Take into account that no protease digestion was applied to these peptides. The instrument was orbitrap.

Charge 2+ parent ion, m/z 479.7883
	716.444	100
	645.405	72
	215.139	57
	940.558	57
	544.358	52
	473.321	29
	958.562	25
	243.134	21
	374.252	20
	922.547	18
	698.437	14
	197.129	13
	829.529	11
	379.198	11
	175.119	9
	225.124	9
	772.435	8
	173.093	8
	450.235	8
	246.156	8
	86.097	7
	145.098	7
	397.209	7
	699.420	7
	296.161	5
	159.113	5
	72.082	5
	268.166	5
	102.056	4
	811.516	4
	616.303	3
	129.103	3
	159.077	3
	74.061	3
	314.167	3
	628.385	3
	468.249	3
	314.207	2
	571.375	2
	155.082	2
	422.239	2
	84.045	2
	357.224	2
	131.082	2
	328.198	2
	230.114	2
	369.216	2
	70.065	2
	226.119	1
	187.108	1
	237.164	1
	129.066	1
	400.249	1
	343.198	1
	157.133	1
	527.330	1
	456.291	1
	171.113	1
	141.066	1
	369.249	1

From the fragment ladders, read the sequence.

Precursor record: m/z 479.7883 | charge 2+ | neutral mass 957.562 Da.

y series, C-terminal residue first, counted from water plus a proton (19.018):
y1 175.119: +156.101 = R
y2 246.156: +71.037 = A
y3 374.252: +128.096 = K
y4 473.321: +99.069 = V
y5 544.358: +71.037 = A
y6 645.405: +101.047 = T
y7 716.444: +71.039 = A
y8 829.529: +113.085 = L/I
From the last y ion to the whole peptide (MH+): 129.04 = E

The peptide assignment is ELATAVKAR, for which the calculated mass is 957.561 Da. These steps cannot tell L from I.

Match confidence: 0.99
Marked peaks: 72.08 = immonium V | 74.06 = immonium T | 84.05 = immonium E-H2O | 86.10 = immonium L/I | 102.06 = a1 | 145.10 = int(AT-CO) | 155.08 = int(AT-H2O) | 171.11 = int(AV) | 173.09 = int(AT) | 175.12 = y1 | 215.14 = a2 | 225.12 = b2-H2O | 237.16 = y4 2+ | 243.13 = b2 | 246.16 = y2 | 296.16 = b3-H2O | 343.20 = int(ATAV) | 357.22 = y3-NH3 | 374.25 = y3 | 397.21 = b4-H2O | 456.29 = y4-NH3 | 468.25 = b5-H2O | 473.32 = y4 | 527.33 = y5-NH3 | 544.36 = y5 | 628.39 = y6-NH3 | 645.41 = y6 | 698.44 = y7-H2O | 699.42 = y7-NH3 | 716.44 = y7 | 811.52 = y8-H2O | 829.53 = y8